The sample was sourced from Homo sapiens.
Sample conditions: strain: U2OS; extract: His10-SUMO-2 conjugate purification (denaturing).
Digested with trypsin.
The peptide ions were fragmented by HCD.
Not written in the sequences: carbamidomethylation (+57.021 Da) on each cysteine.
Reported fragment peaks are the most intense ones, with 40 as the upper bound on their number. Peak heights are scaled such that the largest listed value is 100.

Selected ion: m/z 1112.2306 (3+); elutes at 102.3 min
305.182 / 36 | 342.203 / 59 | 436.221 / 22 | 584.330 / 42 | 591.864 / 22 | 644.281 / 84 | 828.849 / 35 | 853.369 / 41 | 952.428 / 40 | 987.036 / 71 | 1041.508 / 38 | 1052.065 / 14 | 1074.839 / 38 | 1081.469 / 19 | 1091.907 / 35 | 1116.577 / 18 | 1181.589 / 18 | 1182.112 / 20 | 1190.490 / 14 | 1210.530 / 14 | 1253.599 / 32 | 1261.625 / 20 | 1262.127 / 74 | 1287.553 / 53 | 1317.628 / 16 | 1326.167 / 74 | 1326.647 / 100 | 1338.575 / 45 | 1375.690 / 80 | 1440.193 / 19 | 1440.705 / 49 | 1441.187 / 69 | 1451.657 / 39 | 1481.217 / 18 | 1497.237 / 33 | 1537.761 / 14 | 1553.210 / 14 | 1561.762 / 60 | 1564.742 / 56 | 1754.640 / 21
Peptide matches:
- LVELEVECMEEPN(deam)HLDVDLETRIPVINK - moderate, 80%
- LVELEVECMEEPNHLDVDLETRIPVINK with an M+1 precursor - very weak, 5%
Species: Homo sapiens | Observed mass: 3333.670 Da
Peak identities (top candidate):
342.203 → b3
584.330 → b5
591.864 → y10^2
1041.508 → y26^3
1052.065 → y18^2
1116.577 → y19^2
1182.112 → y20^2
1253.599 → y21-NH3^2
1262.127 → y21^2
1317.628 → b22-H2O^2
1326.647 → y22^2
1440.705 → y24^2
1481.217 → b25^2
1497.237 → y25^2
1537.761 → b26^2
1561.762 → y26^2